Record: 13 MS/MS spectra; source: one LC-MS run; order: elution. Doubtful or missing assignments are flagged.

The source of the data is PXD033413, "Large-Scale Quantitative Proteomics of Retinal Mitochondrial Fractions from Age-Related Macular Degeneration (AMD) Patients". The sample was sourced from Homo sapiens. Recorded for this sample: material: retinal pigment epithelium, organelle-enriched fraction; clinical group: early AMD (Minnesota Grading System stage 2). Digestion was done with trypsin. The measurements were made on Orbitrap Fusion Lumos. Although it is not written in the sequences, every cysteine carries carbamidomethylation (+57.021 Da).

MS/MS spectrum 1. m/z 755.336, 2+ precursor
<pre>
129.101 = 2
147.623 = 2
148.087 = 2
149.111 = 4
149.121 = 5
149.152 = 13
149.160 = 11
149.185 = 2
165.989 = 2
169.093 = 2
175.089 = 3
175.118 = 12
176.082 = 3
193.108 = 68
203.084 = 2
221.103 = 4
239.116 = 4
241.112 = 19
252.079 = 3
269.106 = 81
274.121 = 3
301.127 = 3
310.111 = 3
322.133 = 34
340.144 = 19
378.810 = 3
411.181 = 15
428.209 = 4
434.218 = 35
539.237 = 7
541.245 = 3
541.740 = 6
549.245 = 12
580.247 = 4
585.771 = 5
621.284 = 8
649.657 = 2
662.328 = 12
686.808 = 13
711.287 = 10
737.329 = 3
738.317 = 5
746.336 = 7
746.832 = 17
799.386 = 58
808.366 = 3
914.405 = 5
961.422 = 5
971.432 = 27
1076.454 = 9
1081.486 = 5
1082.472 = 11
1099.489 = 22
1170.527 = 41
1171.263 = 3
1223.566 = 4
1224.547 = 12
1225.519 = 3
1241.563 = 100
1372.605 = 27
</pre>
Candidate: HMAAQGDHLDCVR - near certain
Modified residues: only the fixed ones | Explained intensity: 80% | Organism: Homo sapiens | Measured neutral mass: 1508.657 Da | Order not shown by the fragments: C11-V12
Ion assignments:
- 1241.563: y11
- 269.106: b2
- 799.386: y6
- 1170.527: y10
- 434.218: y3
- 322.133: b3-H2O
- 971.432: y8
- 1372.605: y12
- 1099.489: y9
- 340.144: b3
- 241.112: a2
- 746.832: precursor-NH3++
- 411.181: b4
- 686.808: y12++
- 175.118: y1
- 662.328: y5
- 1224.547: y11-NH3
- 549.245: y4
- 1082.472: y9-NH3
- 711.287: b7
- 1076.454: b10
- 621.284: y11++
- 746.336: precursor-H2O++
- 539.237: b5
- 541.740: y9-NH3++
- 585.771: y10++
- 914.405: y7
- 1081.486: y9-H2O
- 961.422: b9
- 1223.566: y11-H2O
- 541.245: y9-H2O++
- 274.121: int MAA
- 175.089: int MA-CO
- 310.111: int GDH
- 203.084: int MA

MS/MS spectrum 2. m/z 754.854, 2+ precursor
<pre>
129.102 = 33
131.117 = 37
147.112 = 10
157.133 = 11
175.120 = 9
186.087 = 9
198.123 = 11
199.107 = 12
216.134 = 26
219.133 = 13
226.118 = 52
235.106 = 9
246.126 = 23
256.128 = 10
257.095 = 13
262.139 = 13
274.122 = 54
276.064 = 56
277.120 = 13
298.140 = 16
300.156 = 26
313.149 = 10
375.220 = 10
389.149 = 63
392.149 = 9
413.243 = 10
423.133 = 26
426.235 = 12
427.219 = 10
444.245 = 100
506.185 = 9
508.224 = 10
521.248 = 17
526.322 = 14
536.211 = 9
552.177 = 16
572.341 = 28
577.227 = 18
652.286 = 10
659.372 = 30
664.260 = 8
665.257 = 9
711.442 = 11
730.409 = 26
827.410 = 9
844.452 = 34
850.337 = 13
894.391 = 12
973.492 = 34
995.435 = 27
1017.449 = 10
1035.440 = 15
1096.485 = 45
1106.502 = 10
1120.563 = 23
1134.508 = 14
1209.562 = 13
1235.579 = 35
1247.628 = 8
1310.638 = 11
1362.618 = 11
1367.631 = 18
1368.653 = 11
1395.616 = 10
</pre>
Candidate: ICDFENASKPQSI - near certain
Modified residues: only the fixed ones | Explained intensity: 59% | Organism: Homo sapiens | Measured neutral mass: 1507.693 Da | Order not shown by the fragments: P10-Q11, S12-I13
Ion assignments:
- 444.245: y4
- 389.149: b3
- 276.064: int CD
- 274.122: b2
- 226.118: int PQ
- 1235.579: y11
- 973.492: y9
- 844.452: y8
- 659.372: y6
- 572.341: y5
- 216.134: int SK
- 423.133: int CDF
- 730.409: y7
- 246.126: a2
- 1120.563: y10
- 552.177: int CDFE
- 850.337: b7
- 277.120: int FE
- 219.133: y2
- 426.235: y4-H2O
- 198.123: int PQ-CO
- 313.149: int PQS
- 427.219: y4-NH3
- 1395.616: y12
- 508.224: a4
- 506.185: int DFEN
- 186.087: int NA
- 665.257: b5
- 536.211: b4

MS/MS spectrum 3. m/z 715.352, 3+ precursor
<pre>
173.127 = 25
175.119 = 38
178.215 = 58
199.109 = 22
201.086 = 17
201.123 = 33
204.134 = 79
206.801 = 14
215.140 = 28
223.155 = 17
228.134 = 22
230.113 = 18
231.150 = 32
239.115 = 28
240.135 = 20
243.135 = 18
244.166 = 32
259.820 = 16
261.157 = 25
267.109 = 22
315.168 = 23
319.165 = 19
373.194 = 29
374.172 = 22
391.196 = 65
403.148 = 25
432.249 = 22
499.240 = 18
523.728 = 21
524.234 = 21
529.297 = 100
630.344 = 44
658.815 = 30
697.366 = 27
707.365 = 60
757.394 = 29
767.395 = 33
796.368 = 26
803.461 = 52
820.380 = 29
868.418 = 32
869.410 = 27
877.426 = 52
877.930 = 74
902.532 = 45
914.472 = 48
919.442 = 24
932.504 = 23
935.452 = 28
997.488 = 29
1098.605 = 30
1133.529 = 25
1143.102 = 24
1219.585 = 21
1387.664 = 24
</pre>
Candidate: KFDPYEHEALFHTPVEGK - very likely
Modified residues: none | Explained intensity: 39% | Organism: Homo sapiens | Measured neutral mass: 2143.034 Da | Order not shown by the fragments: K1-D3, P4-E8, A9-L10, V15-E16, G17-K18
Ion assignments:
- 529.297: y5
- 204.134: y2
- 877.930: y15++ isotope
- 391.196: b3
- 877.426: y15++
- 914.472: y8
- 630.344: y6
- 767.395: y7
- 868.418: y15-H2O++
- 1098.605: y10
- 820.380: y14-NH3++
- 315.168: y3-H2O
- 374.172: b3-NH3
- 432.249: y4
- 524.234: b8++ isotope
- 523.728: b8++

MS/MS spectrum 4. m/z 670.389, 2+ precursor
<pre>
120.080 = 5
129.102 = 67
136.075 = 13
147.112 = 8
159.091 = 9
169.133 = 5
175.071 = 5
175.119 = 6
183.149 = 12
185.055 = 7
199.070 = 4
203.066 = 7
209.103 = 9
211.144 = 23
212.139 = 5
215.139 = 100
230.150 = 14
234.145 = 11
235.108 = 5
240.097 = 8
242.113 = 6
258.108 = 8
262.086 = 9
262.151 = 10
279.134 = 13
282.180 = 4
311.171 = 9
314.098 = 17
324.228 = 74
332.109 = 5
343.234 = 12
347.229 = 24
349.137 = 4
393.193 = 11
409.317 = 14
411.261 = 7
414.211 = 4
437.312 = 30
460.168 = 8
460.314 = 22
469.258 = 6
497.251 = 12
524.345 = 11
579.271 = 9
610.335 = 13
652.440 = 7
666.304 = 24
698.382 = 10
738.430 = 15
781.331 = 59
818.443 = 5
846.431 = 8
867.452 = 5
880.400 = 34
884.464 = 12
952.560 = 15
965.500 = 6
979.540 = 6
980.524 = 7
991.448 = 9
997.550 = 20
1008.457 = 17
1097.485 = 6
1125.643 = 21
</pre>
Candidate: GTTKPVNWLKPV - very likely
Modified residues: none | Explained intensity: 28% | Organism: Homo sapiens | Measured neutral mass: 1338.763 Da | Order not shown by the fragments: G1-K4, P5-N7, P11-V12
Ion assignments:
- 215.139: y2
- 1125.643: b10
- 997.550: b9
- 738.430: int PVNWLK
- 952.560: y8
- 610.335: int PVNWL
- 884.464: b8
- 497.251: int PVNW
- 343.234: y3
- 698.382: b7
- 311.171: int PVN
- 159.091: imm W
- 980.524: b9-NH3
- 979.540: b9-H2O
- 242.113: b3-H2O
- 414.211: int NWL

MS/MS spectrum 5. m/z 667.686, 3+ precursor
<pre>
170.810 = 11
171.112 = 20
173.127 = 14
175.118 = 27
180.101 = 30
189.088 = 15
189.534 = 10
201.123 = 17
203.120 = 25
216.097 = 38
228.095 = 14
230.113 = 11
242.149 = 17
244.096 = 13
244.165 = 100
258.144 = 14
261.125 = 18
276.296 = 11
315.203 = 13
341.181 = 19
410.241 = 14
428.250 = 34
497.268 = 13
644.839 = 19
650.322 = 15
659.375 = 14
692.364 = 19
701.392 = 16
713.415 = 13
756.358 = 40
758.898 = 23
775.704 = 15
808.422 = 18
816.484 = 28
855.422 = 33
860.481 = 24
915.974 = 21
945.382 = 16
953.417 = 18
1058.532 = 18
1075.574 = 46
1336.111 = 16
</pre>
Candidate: GITNVDLSTVDKDQSIAPK - very likely
Modified residues: none | Explained intensity: 29% | Organism: Homo sapiens | Measured neutral mass: 2000.036 Da | Order not shown by the fragments: G1-I2, T3-N4, S8-I16, P18-K19
Ion assignments:
- 244.165: y2
- 428.250: int ITNV
- 758.898: y14++
- 915.974: y17++
- 171.112: b2
- 644.839: y12++
- 808.422: y15++
- 701.392: y13++
- 315.203: y3

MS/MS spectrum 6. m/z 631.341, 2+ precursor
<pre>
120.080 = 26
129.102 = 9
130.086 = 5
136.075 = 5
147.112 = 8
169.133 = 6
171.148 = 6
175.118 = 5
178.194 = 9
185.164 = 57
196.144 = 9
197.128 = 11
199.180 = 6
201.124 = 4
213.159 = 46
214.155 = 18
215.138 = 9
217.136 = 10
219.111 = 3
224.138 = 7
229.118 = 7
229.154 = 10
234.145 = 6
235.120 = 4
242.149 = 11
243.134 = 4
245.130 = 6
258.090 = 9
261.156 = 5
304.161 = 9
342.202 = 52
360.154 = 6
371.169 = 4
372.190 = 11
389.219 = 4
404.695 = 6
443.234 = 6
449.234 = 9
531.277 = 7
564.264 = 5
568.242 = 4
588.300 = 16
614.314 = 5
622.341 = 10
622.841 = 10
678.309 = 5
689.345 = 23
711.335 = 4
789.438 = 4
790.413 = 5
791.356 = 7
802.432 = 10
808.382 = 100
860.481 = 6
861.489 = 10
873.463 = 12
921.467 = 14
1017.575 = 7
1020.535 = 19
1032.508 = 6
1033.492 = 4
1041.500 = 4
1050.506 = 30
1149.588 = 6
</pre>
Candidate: QLFALTGPAESK - near certain
Modified residues: none | Explained intensity: 29% | Organism: Homo sapiens | Measured neutral mass: 1260.667 Da | Order not shown by the fragments: Q1-L2, P8-E10
Ion assignments:
- 120.080: imm F
- 689.345: y7
- 1020.535: y10
- 214.155: a2
- 588.300: y6
- 873.463: y9
- 372.190: b3-NH3
- 242.149: b2
- 802.432: y8
- 622.841: precursor-H2O++ isotope
- 622.341: precursor-H2O++
- 129.102: y1-H2O
- 147.112: y1
- 224.138: b2-H2O
- 531.277: y5
- 234.145: y2
- 443.234: b4-NH3
- 130.086: y1-NH3
- 389.219: b3

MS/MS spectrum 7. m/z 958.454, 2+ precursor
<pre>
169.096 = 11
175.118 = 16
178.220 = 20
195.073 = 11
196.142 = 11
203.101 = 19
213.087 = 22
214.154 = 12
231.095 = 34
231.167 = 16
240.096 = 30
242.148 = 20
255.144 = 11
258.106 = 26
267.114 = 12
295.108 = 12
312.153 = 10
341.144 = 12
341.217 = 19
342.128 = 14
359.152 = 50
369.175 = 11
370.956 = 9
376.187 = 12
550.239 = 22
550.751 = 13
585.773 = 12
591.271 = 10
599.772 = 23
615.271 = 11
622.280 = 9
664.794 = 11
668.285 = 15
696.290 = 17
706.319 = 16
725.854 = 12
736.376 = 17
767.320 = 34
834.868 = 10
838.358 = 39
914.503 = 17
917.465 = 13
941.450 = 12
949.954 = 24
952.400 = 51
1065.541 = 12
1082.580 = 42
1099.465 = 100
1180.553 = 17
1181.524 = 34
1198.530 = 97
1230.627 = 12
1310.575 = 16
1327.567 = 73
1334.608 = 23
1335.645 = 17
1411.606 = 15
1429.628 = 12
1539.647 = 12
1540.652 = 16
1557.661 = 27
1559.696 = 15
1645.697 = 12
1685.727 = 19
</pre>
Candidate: GIDSEGHAANFVETEQIV - near certain
Modified residues: none | Explained intensity: 58% | Organism: Homo sapiens | Measured neutral mass: 1914.893 Da | Order not shown by the fragments: G1-H7, T14-E15, I17-V18
Ion assignments:
- 1099.465: b11
- 1198.530: b12
- 1327.567: b13
- 952.400: b10
- 359.152: int TEQ
- 838.358: b9
- 231.095: int ET
- 1181.524: b12-NH3
- 767.320: b8
- 240.096: int EQ-H2O
- 1557.661: b15
- 258.106: int EQ
- 599.772: b12++
- 550.239: b11++
- 242.148: int QI
- 1685.727: b16
- 203.101: int ET-CO
- 696.290: b7
- 231.167: y2
- 1540.652: b15-NH3
- 1411.606: b14-NH3
- 341.144: int TEQ-H2O
- 1539.647: b15-H2O
- 214.154: int QI-CO

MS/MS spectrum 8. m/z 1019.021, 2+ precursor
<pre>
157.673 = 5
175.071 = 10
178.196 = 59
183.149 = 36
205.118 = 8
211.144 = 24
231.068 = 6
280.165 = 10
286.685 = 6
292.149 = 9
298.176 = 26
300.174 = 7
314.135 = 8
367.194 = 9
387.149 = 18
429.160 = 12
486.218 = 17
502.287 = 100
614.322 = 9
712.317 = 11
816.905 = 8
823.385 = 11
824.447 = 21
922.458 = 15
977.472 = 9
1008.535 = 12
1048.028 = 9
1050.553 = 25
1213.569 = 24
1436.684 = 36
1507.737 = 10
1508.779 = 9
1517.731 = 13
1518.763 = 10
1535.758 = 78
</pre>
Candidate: SPSDVKPLPSPDTDVPLSSV - near certain
Modified residues: none | Explained intensity: 67% | Organism: Homo sapiens | Measured neutral mass: 2036.027 Da | Order not shown by the fragments: S1-D4, P7-L8, P9-S10, P11-D14, S19-V20
Ion assignments:
- 502.287: y5
- 1535.758: b15
- 1436.684: b14
- 183.149: int PL-CO
- 298.176: int LPS
- 211.144: int PL
- 824.447: b8
- 387.149: b4
- 486.218: b5
- 1517.731: b15-H2O
- 1008.535: b10
- 429.160: int PDTD
- 175.071: int SS
- 280.165: int LPS-H2O
- 614.322: b6
- 292.149: y3
- 314.135: int PDT
- 205.118: y2
- 816.905: b16++

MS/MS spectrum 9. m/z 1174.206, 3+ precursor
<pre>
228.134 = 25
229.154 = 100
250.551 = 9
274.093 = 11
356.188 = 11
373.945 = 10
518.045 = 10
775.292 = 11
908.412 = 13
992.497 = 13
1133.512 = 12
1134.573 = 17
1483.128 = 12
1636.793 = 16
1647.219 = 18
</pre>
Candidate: LNQTTFTATRPGVYYGQCSEICGANHSFMPI - toss-up
Measured neutral mass: 3519.596 Da
Ion assignments:
- 229.154: y2
- 228.134: b2
- 1647.219: y29++
- 1134.573: b10
- 356.188: b3

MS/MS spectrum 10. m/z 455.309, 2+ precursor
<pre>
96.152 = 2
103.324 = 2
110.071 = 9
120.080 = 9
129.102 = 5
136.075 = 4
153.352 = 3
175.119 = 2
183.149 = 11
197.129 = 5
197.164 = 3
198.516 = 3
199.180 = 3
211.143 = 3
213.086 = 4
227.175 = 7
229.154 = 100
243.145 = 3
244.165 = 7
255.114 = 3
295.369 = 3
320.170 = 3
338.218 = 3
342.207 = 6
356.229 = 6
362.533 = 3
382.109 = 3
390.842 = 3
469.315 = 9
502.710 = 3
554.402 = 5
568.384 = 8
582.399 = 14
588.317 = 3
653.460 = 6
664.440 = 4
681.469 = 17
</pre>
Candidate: KNILLVPI - near certain
Modified residues: none | Explained intensity: 63% | Organism: Homo sapiens | Measured neutral mass: 908.603 Da | Order not shown by the fragments: K1-N2, P7-I8
Ion assignments:
- 229.154: y2
- 681.469: b6
- 582.399: b5
- 469.315: b4
- 227.175: int IL
- 356.229: b3
- 554.402: y5
- 197.129: int VP
- 664.440: b6-NH3
- 199.180: int IL-CO
- 211.143: y2-H2O
- 338.218: b3-H2O
- 243.145: b2

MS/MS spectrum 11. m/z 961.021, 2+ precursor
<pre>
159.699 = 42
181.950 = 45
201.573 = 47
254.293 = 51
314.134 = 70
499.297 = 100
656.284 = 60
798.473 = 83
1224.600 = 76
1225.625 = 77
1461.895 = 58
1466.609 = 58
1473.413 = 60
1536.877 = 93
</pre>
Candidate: PTDAPSEQALLSLVPVQR - toss-up
Measured neutral mass: 1920.027 Da
Ion assignments:
- 499.297: y4
- 1536.877: y14
- 798.473: y7
- 314.134: b3

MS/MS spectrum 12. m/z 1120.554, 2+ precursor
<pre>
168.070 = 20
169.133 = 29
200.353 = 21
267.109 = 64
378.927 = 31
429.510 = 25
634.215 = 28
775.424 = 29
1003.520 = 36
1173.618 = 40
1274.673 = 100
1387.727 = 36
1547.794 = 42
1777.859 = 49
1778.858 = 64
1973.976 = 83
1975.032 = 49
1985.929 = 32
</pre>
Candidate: EHPVTECITGLDLVQEMIR - very likely
Modified residues: only the fixed ones | Explained intensity: 65% | Organism: Homo sapiens | Measured neutral mass: 2239.093 Da | Order not shown by the fragments: E1-H2, P3-V4, T5-E6, C7-I8, G10-L11, D12-L13, V14-R19
Ion assignments:
- 1274.673: y11
- 1973.976: y17
- 267.109: b2
- 1778.858: y15 isotope
- 1777.859: y15
- 1547.794: y13
- 1173.618: y10
- 1003.520: y8
- 775.424: y6

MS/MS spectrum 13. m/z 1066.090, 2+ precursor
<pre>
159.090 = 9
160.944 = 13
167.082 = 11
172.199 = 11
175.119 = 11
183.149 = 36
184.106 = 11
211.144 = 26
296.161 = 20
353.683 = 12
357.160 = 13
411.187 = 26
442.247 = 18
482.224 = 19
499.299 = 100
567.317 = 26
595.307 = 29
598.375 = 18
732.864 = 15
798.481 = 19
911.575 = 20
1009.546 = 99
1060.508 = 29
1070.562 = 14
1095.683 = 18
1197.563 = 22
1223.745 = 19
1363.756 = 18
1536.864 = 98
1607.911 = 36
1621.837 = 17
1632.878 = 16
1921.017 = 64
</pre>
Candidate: LPPTDAPSEQALLSLVPVQR - near certain
Modified residues: none | Explained intensity: 72% | Organism: Homo sapiens | Measured neutral mass: 2130.165 Da | Order not shown by the fragments: P3-D5, P7-E9, A11-L12, S14-V16, P17-Q19
Ion assignments:
- 499.299: y4
- 1009.546: y19++
- 1536.864: y14
- 1921.017: y18
- 183.149: a2
- 1607.911: y15
- 595.307: b6
- 211.144: b2
- 411.187: int PPTD
- 296.161: int PPT
- 911.575: y8
- 1223.745: y11
- 798.481: y7
- 482.224: int PPTDA
- 1095.683: y10
- 1632.878: b16
- 175.119: y1